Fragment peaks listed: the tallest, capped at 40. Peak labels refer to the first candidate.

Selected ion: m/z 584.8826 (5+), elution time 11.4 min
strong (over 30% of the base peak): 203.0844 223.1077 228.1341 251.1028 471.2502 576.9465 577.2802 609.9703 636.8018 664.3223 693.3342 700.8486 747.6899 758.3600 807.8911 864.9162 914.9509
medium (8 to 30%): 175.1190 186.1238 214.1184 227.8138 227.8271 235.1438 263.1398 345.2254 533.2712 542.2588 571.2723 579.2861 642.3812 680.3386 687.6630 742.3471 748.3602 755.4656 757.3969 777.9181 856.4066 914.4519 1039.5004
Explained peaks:
- y1 +R, 175.12
- y3 +AV, 345.23
- y8^2+, 471.25
- y10^2+ +TD, 579.29
- y11^2+ +D, 636.80
- y12^2+ +K, 700.85
- y13^2+ +D, 758.36
- y14^2+ +V, 807.89
- y15^2+ +N, 864.92
- y15^3+, 576.95
- y16^2+ +V, 914.45
- y16^3+, 609.97
- y17^3+ +Y, 664.32
- y18^2+ +S, 1039.50
- y18^3+, 693.33
- y19^3+ +Y, 747.69
- b2 +LN, 228.13
- b5 +FSA, 533.27
- b6 +F, 680.34
- y15-NH3^2+, 856.41
- internal VN-CO, 186.12
- internal VN, 214.12
- internal YS-CO, 223.11
- internal YV-CO, 235.14
- internal YS, 251.10
- internal YV, 263.14
- y15^3+ M+1, 577.28
- y16^2+ M+1, 914.95
Top hit: LNFSAFYSYVNVDKDTDSTHRDAVR
Conf.: secure, 99%
Formula: C128H190N36O43
Theoretical neutral mass: 2919.3787 Da
Precursor mass error: -0.7 ppm
Cleavages seen: 15 of 24
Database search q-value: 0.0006
Protein match: Major outer membrane protein (cmp, J9PEU7)
Taxon: Campylobacter jejuni
Observed mass: 2919.377 Da

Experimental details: Protein digestion was performed with trypsin. Note that the instrument was Orbitrap Exploris 240.